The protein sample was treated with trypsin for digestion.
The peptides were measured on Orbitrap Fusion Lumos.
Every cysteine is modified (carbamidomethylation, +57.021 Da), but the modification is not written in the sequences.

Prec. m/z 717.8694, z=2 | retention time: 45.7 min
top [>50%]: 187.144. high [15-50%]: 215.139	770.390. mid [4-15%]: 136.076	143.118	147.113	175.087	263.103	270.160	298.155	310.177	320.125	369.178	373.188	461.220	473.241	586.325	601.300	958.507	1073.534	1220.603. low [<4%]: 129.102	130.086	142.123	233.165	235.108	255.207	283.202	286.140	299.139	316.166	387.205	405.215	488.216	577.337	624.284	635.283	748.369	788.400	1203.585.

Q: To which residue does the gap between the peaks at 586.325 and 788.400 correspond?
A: Measured gap 202.075 versus residue mass 202.074: a match to tryptophan (W) with oxidation.

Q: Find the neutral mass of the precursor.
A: Neutral mass = 2 × (m/z − 1.00728) = 1433.724 Da.

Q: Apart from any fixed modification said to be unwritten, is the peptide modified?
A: Yes. Modification(s): oxidation on W7.

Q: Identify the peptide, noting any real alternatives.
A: {"TLFDGLW[+15.9949]LYYK": "fairly confident"}

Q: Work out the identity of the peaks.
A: 147.113 y1 | 310.177 y2 | 473.241 y3 | 586.325 y4 | 788.400 y5 | 958.507 y7 | 1073.534 y8 | 1220.603 y9 | 215.139 b2 | 129.102 y1-18 | 130.086 y1-17 | 1203.585 y9-17 | 187.144 a2 | 235.108 int FD-28 | 263.103 int FD | 286.140 int DGL | 316.166 int LW[+15.9949] | 320.125 int FDG | 373.188 int GLW[+15.9949] | 488.216 int DGLW[+15.9949] | 136.076 imm(Y)

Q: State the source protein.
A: cellulase (Fjoh_1022, A5FL64), residues 92 to 102.

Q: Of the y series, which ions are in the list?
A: y1, y2, y3, y4, y5, y7, y8 and y9.